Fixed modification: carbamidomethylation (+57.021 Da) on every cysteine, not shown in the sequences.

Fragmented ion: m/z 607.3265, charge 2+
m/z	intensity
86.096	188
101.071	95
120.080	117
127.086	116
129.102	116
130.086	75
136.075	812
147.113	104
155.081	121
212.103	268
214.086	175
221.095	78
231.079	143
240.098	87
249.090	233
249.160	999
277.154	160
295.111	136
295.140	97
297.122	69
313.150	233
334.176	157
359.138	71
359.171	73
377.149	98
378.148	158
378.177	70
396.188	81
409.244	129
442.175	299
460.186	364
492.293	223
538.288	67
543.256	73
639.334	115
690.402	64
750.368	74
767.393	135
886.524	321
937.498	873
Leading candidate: YIGLQTEYVK (almost certain, 99%)
Elemental formula: C57H88N12O17
Theoretical neutral mass: 1212.6390 Da
Mass error: -0.5 ppm
Cleavages seen: 7 of 9
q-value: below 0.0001
What each peak is:
147.113: y1+
409.244: y3+
538.288: y4+
639.334: y5+
767.393: y6+
937.498: y8+
277.154: b2+
334.176: b3+
129.102: y1-H2O+
130.086: y1-NH3+
750.368: y6-NH3+
249.160: a2+
86.096: Imm-L/I
101.071: Imm-Q
136.075: Imm-Y

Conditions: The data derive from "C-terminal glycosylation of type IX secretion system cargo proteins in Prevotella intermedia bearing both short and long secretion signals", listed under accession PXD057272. The sample comes from Prevotella intermedia ATCC 25611 = DSM 20706. Experimental condition: strain: ATCC 25611; medium: brain-heart infusion and tryptic soy broth with hemin, vitamin K and cysteine; time: 24 h growth. The sample was digested using trypsin. The data come from Orbitrap Fusion Lumos.